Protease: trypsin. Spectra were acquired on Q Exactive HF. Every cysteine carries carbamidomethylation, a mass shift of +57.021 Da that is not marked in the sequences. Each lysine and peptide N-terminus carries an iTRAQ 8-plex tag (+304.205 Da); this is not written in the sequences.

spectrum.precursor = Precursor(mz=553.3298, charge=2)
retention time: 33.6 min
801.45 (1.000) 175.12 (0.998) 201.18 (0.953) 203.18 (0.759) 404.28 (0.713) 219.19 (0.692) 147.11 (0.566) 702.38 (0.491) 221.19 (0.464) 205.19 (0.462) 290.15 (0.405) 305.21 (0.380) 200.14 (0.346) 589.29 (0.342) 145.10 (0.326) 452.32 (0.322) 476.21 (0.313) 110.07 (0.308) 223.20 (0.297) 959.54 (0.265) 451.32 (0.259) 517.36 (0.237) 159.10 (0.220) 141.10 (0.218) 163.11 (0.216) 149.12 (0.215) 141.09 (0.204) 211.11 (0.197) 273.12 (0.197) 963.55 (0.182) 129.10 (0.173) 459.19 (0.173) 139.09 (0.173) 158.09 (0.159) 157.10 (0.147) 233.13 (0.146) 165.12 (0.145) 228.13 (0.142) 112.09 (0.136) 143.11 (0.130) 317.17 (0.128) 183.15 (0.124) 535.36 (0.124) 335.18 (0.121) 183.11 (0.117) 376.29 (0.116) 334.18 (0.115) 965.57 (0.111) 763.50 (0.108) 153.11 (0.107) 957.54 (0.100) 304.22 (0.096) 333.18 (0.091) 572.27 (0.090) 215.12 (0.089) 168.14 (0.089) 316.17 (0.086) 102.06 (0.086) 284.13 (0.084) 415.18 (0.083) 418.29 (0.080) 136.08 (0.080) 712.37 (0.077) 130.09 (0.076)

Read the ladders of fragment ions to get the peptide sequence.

Since the precursor at m/z 553.3298 has charge 2+, its neutral mass is 1104.645 Da.

With water plus a proton (19.018) as the starting point, the y ladder from the C-terminus reads:
y1 175.12: +156.10 = R
y2 290.15: +115.03 = D
y ion 476.21: +186.06 = maybe W, or A + D, or E + G; order not shown
y ion 589.29: +113.08 = L/I
y ion 702.38: +113.09 = L/I
From the last y ion to the intact peptide (MH+): 403.27 = V with the terminal +304.21

b series, N-terminal end first, starting from the mass of a proton (1.007):
b1 404.28: +403.27 = V with the terminal +304.21
b2 517.36: +113.08 = L/I

Combined: VLL[186.06 Da]DR. These steps give only the mass of each gap. Read L as L or I.

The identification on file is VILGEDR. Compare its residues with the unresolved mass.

186.06 = GE (calculated 186.064)
The peptide's calculated mass is 1104.645 Da.

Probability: 98%
Peak assignments: 175.12 [y(1)], 404.28 [b(1)], 702.38 [y(6)], 290.15 [y(2)], 589.29 [y(5)], 476.21 [y(4)], 517.36 [b(2)], 273.12 [y(2)-NH3], 459.19 [y(4)-NH3], 158.09 [y(1)-NH3], 112.09 [immonium R-NH3], 376.29 [a(1)], 572.27 [y(5)-NH3], 102.06 [immonium E], 415.18 [internal LGED]